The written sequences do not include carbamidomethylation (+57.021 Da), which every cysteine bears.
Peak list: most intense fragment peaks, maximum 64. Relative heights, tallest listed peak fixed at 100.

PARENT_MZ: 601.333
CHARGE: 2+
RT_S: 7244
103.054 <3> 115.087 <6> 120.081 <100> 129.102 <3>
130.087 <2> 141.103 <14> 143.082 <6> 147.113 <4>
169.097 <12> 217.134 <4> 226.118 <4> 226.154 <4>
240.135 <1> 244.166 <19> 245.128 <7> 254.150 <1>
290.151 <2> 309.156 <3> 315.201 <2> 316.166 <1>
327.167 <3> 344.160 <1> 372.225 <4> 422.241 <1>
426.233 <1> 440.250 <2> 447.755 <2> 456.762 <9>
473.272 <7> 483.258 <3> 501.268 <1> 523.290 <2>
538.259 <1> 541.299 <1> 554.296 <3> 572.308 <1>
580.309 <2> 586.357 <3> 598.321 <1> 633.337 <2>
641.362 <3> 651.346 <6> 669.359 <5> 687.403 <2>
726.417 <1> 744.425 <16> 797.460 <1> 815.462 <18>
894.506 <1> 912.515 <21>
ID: AAFPAGTLTGAPK
Assignment confidence: near certain, 99%
Modifications: none
Molecular formula: C55H88N14O16
Cleavages seen: 11 of 12
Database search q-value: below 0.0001
Protein match: Anthranilate synthase component 1 (trpE, A0ABR4RLE2)
Protein positions: 404-416
Taxon: Bordetella bronchiseptica
Observed mass: 1200.651 Da
Order not shown by the fragments: none
Peak assignments:
a2	115.087
Imm-F	120.081
y1-H2O	129.102
y1-NH3	130.087
int PA-CO	141.103
b2	143.082
y1	147.113
int PA	169.097
int FP-CO	217.134
int PAG	226.118
y2-H2O	226.154
y2	244.166
int FP	245.128
b3	290.151
y3	315.201
int AFP	316.166
int PAGT	327.167
y4	372.225
int PAGTL	440.250
y10-H2O^2	447.755
y10^2	456.762
y5	473.272
int PAGTLT	541.299
y6	586.357
y7	687.403
y8-H2O	726.417
y8	744.425
y9	815.462
y10-H2O	894.506
y10	912.515

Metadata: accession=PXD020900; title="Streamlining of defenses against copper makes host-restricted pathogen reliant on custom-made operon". The material is from Bordetella bronchiseptica. Recorded for this sample: material: cells; medium: Stainer-Scholte medium. Digestion of the proteins employed trypsin. The instrument was Q Exactive.